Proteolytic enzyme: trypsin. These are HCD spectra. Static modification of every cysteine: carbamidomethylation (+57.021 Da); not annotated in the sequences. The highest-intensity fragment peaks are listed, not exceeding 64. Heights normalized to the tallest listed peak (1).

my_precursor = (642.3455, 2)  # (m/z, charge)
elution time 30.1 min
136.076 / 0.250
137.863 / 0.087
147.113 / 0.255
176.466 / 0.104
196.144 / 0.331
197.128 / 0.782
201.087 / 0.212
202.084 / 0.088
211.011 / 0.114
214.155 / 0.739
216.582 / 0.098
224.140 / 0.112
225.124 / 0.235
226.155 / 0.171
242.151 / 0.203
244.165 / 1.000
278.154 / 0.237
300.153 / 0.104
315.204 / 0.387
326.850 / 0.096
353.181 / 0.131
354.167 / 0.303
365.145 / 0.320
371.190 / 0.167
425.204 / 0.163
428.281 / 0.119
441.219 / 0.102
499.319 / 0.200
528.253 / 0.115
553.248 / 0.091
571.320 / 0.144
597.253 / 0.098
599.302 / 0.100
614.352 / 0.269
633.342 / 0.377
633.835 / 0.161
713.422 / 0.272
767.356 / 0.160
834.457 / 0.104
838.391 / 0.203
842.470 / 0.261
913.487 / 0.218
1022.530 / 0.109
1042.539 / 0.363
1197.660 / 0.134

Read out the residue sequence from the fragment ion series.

The 2+ precursor ion, m/z 642.3455, has neutral mass 1282.676 Da.

With water plus a proton (19.018) as the starting point, the y ladder from the C-terminus reads:
y1 147.113: +128.095 = K
y2 244.165: +97.052 = P
y3 315.204: +71.039 = A
y4 428.281: +113.077 = L/I
y5 499.319: +71.038 = A
y6 614.352: +115.033 = D
y7 713.422: +99.070 = V
y8 842.470: +129.048 = E
y10 1042.539: +200.069 = a gap that could be A + E
MH+ exceeds the last y ion by 241.14, corresponding to a gap that could be L/I + Q

b fragments, read from the N-terminus, starting with one proton (1.007):
b2 242.151: +241.144 = a gap that could be L/I + Q
b3 371.190: +129.039 = E

b 371.190 plus y 842.470 differs from the neutral mass plus two protons by 71.03 = A

What the steps support is {241.144}EAEVDALAPK; they leave the rest open. Any L could be I.

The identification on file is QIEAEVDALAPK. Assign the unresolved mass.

QI weighs 241.143, for the gap of 241.144.
Its calculated mass is 1282.677 Da, and the precursor gives 1282.676.

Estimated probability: 99%
What each peak is: [(147.113, "y1"), (201.087, "internal EA"), (214.155, "a2"), (224.140, "b2-H2O"), (225.124, "b2-NH3"), (226.155, "y2-H2O"), (242.151, "b2"), (244.165, "y2"), (300.153, "internal AEV"), (315.204, "y3"), (353.181, "b3-H2O"), (354.167, "b3-NH3"), (371.190, "b3"), (425.204, "b4-NH3"), (428.281, "y4"), (499.319, "y5"), (614.352, "y6"), (633.342, "prec-H2O^2"), (633.835, "prec-NH3^2"), (713.422, "y7"), (767.356, "b7-H2O"), (838.391, "b8-H2O"), (842.470, "y8"), (913.487, "y9"), (1022.530, "b10-H2O"), (1042.539, "y10")]